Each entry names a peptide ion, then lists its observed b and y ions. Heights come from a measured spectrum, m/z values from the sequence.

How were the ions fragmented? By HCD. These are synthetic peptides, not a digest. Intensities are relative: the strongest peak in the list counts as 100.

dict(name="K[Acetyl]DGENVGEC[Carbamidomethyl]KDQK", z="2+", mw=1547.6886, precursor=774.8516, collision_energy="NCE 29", peaks={147.113: (12, "y1"), 275.171: (54, "y2"), 286.140: (39, "b2"), 343.161: (14, "b3"), 390.198: (18, "y3"), 472.204: (21, "b4"), 518.293: (8, "y4"), 539.253: (4, "y9++"), 586.247: (20, "b5"), 603.775: (1, "y10++"), 632.285: (72, "y11++"), 637.770: (4, "b11++"), 678.324: (28, "y5"), 685.315: (28, "b6"), 689.799: (12, "y12++"), 701.799: (7, "b12++"), 742.337: (4, "b7"), 807.367: (10, "y6"), 864.388: (100, "y7"), 871.379: (7, "b8"), 963.456: (26, "y8"), 1077.499: (35, "y9"), 1159.505: (3, "b10"), 1206.542: (5, "y10"), 1263.563: (30, "y11"), 1274.532: (52, "b11"), 1378.590: (13, "y12"), 1402.590: (9, "b12")})

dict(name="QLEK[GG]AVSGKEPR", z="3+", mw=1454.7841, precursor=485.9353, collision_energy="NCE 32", peaks={175.119: (5, "y1"), 242.150: (3, "b2"), 265.158: (5, "y4++"), 272.172: (84, "y2"), 293.669: (12, "y5++"), 337.185: (41, "y6++"), 371.193: (2, "b3"), 386.719: (10, "y7++"), 401.214: (18, "y3"), 422.238: (24, "y8++"), 529.309: (9, "y4"), 543.307: (17, "y9++"), 586.331: (39, "y5"), 607.828: (15, "y10++"), 641.344: (1, "b11++"), 664.370: (7, "y11++"), 673.363: (100, "y6"), 684.367: (1, "b5"), 772.431: (19, "y7"), 843.468: (14, "y8")})

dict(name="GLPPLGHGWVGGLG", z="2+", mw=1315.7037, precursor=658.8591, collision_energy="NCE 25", peaks={171.113: (4, "b2"), 189.123: (3, "y2"), 246.145: (1, "y3"), 268.166: (2, "b3"), 303.166: (4, "y4"), 402.235: (2, "y5"), 536.290: (13, "b11++"), 564.801: (9, "b12++"), 573.806: (100, "y12++"), 621.343: (4, "b13++"), 915.484: (1, "b9"), 1014.552: (3, "b10"), 1049.553: (5, "y11"), 1071.573: (1, "b11"), 1128.595: (3, "b12"), 1146.605: (5, "y12")})

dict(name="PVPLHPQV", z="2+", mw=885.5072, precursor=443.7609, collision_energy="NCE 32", peaks={118.086: (13, "y1"), 197.128: (40, "b2"), 246.145: (6, "y2"), 294.181: (5, "b3"), 343.198: (73, "y3"), 345.700: (9, "y6++"), 385.221: (2, "b7++"), 407.265: (2, "b4"), 480.257: (20, "y4"), 544.324: (3, "b5"), 593.341: (4, "y5"), 690.393: (100, "y6"), 789.462: (8, "y7")})

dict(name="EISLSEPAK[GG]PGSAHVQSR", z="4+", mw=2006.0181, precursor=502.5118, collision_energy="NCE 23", peaks={243.134: (5, "b2"), 313.498: (8, "y9+++"), 330.166: (1, "b3"), 390.210: (1, "y3"), 394.211: (5, "y10+++"), 417.890: (1, "y11+++"), 421.217: (4, "y8++"), 450.241: (56, "y12+++"), 469.744: (100, "y9++"), 489.278: (2, "y4"), 493.255: (5, "y13+++"), 522.266: (30, "y14+++"), 559.960: (13, "y15+++"), 588.971: (37, "y16+++"), 590.813: (3, "y10++"), 626.337: (3, "y5"), 659.325: (1, "b6"), 674.858: (38, "y12++"), 739.379: (2, "y13++"), 782.895: (12, "y14++"), 809.415: (4, "b15++"), 827.415: (2, "b8"), 938.480: (3, "y9"), 939.495: (1, "y17++")})

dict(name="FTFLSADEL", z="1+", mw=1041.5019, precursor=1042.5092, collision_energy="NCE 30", peaks={132.102: (7, "y1"), 249.123: (100, "b2"), 376.171: (11, "y3"), 396.192: (89, "b3"), 447.209: (18, "y4"), 509.276: (32, "b4"), 534.241: (32, "y5"), 596.308: (11, "b5"), 782.372: (11, "b7")})

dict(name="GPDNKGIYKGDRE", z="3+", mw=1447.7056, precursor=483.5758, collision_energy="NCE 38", peaks={148.060: (3, "y1"), 155.081: (13, "b2"), 270.108: (8, "b3"), 302.656: (9, "y5++"), 304.162: (22, "y2"), 384.188: (9, "y6++"), 419.188: (5, "y3"), 440.730: (1, "y7++"), 469.241: (9, "y8++"), 476.210: (100, "y4"), 512.246: (8, "b5"), 533.288: (14, "y9++"), 569.268: (8, "b6"), 573.283: (2, "b11++"), 590.309: (13, "y10++"), 604.305: (52, "y5"), 647.823: (29, "y11++"), 682.352: (8, "b7"), 767.368: (41, "y6"), 845.415: (2, "b8"), 880.452: (9, "y7"), 937.474: (36, "y8"), 1065.569: (2, "y9")})

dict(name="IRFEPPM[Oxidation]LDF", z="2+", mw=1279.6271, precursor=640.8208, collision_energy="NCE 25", peaks={166.086: (14, "y1"), 270.192: (4, "b2"), 281.113: (29, "y2"), 322.182: (5, "b5++"), 370.708: (21, "b6++"), 394.197: (8, "y3"), 417.261: (3, "b3"), 444.226: (66, "b7++"), 500.768: (17, "b8++"), 541.233: (1, "y4"), 546.303: (100, "b4"), 558.281: (43, "b9++"), 638.285: (7, "y5"), 643.356: (19, "b5"), 735.338: (34, "y6"), 740.409: (1, "b6"), 887.444: (32, "b7"), 1000.528: (17, "b8"), 1115.555: (10, "b9")})

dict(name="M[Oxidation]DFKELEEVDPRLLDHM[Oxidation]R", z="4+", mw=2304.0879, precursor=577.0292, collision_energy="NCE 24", peaks={263.070: (3, "b2"), 351.859: (9, "y8+++"), 423.224: (3, "y10+++"), 455.205: (4, "b7++"), 459.213: (3, "y3"), 519.726: (11, "b8++"), 527.285: (100, "y8++"), 569.260: (3, "b9++"), 584.798: (7, "y9++"), 626.774: (22, "b10++"), 634.332: (8, "y10++"), 667.276: (1, "b5"), 681.682: (4, "y16+++"), 698.854: (12, "y11++"), 720.025: (3, "y17+++"), 763.375: (8, "y12++"), 780.360: (3, "b6"), 909.402: (6, "b7"), 1038.445: (4, "b8"), 1252.540: (1, "b10")})